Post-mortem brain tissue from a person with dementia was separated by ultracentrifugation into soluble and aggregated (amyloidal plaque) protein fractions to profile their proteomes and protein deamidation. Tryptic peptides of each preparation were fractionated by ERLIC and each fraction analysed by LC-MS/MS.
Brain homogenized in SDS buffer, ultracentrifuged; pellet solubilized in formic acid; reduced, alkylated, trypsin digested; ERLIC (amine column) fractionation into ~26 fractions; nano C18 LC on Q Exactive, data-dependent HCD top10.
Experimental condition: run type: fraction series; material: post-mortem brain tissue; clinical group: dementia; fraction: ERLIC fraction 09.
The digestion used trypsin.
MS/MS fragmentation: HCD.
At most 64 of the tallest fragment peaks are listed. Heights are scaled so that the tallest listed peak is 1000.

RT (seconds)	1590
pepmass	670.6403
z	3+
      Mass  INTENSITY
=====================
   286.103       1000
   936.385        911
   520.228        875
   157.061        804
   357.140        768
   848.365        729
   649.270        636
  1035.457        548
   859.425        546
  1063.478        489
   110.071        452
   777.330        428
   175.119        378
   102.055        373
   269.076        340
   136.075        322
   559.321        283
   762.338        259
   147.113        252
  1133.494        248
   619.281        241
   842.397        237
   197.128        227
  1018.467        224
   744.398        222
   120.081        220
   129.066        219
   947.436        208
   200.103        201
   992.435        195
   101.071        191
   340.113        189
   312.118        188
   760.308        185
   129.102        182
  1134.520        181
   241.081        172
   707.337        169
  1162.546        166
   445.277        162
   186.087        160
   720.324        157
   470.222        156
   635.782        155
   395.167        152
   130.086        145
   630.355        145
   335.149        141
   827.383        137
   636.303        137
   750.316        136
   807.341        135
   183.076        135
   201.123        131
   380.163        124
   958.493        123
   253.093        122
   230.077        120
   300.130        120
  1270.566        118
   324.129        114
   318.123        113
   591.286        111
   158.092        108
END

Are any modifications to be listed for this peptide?
Yes: acetylation on the N-terminus and carbamidomethylation on C17.

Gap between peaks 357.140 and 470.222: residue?
Peak-to-peak difference 113.082; matches leucine or isoleucine (L/I), residue mass 113.084.

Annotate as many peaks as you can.
101.071: immonium Q | 102.055: immonium E | 110.071: immonium H | 129.066: a1+ | 157.061: b1+ | 158.092: y1-NH3+ | 175.119: y1+ | 186.087: internal-GQ | 200.103: internal-QA | 253.093: internal-HD | 269.076: b2-NH3+ | 286.103: b2+ | 318.123: y2-NH3+ | 324.129: internal-AHD | 335.149: y2+ | 340.113: b3-NH3+ | 357.140: b3+ | 380.163: y6-H2O++ | 395.167: internal-AAHD | 470.222: b4+ | 520.228: y4+ | 635.782: y11++ | 649.270: y5+ | 760.308: y6-NH3+ | 762.338: y14-NH3++ | 777.330: y6+ | 827.383: y15++ | 848.365: y7+ | 947.436: y8+ | 992.435: b9+ | 1018.467: y9+ | 1063.478: b10+ | 1133.494: y10+ | 1162.546: b11+ | 1270.566: y11+

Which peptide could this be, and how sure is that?
[+42.0106]-NEAIQAAHDAVAQEGQC[+57.0215]R
How sure: 99%

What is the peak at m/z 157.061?
The peak at m/z 157.061 belongs to b1+, i.e. the first residue (N), charge 1+.

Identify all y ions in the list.
y1, y2, y4, y5, y6, y7, y8, y9, y10, y11 and y15.